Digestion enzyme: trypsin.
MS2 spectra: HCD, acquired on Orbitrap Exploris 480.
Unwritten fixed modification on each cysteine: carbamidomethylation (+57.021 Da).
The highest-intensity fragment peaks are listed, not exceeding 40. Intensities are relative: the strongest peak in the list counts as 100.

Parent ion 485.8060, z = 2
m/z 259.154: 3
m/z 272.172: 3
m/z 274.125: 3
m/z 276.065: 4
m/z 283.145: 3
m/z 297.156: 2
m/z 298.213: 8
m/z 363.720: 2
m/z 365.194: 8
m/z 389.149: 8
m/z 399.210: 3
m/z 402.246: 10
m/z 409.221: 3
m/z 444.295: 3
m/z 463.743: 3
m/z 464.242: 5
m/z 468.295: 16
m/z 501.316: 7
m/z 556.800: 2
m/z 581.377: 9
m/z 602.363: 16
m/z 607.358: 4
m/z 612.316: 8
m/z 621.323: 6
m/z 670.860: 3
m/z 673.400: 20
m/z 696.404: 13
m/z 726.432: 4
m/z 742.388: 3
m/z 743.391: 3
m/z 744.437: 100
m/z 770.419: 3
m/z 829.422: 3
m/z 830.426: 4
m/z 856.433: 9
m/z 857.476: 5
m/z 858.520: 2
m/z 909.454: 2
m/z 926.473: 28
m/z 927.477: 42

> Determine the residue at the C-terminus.
Arginine [R].

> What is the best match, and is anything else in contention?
{"LIAATVGGIR": "high, 99%"}

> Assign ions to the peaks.
ion	m/z
b3	298.213
y8-H2O²⁺	363.720
y4	402.246
y5	501.316
y6	602.363
y7	673.400
y8-H2O	726.432
y8	744.437

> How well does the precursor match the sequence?
The calculated m/z comes out at 485.8058, for an error of +0.3 ppm.

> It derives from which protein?
Exodeoxyribonuclease III (BHS09_25950, A0AAE6G365), residues 91 to 100.